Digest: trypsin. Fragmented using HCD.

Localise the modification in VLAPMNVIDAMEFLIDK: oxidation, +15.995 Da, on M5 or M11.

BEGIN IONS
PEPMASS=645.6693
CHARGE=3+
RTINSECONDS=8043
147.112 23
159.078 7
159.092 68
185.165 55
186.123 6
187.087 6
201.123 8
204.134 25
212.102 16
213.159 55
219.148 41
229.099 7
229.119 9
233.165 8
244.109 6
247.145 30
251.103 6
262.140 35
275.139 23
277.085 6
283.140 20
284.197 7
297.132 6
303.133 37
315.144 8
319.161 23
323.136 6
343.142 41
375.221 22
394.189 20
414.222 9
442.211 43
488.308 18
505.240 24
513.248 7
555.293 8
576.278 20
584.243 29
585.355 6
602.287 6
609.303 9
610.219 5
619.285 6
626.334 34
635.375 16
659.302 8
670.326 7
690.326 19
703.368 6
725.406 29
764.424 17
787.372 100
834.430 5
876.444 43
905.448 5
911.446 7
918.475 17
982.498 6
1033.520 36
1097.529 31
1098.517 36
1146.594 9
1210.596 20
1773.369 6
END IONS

The modification is located at M11, i.e. VLAPMNVIDAM(ox)EFLIDK. On the basis of b6 at 626.334, b7 at 725.406 and y9 at 1097.529, the site that fits is M11, not M5.

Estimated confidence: 99%
Annotated peaks: a2 = 185.165 | b2 = 213.159 | int(PMNV) = 442.211 | int(PMN) = 343.142 | y9-64 = 1033.520 | y2 = 262.140 | b6 = 626.334 | y9 = 1097.529 | b7 = 725.406 | y1 = 147.112 | y3 = 375.221 | y10 = 1210.596 | y4 = 488.308 | y16^2 = 918.475 | y6 = 764.424 | y5 = 635.375 | b6-17 = 609.303 | int(PMNVI) = 555.293 | y7 = 911.446 | b3 = 284.197 | int(PMNVID) = 670.326 | y12-18^2 = 703.368 | y8 = 982.498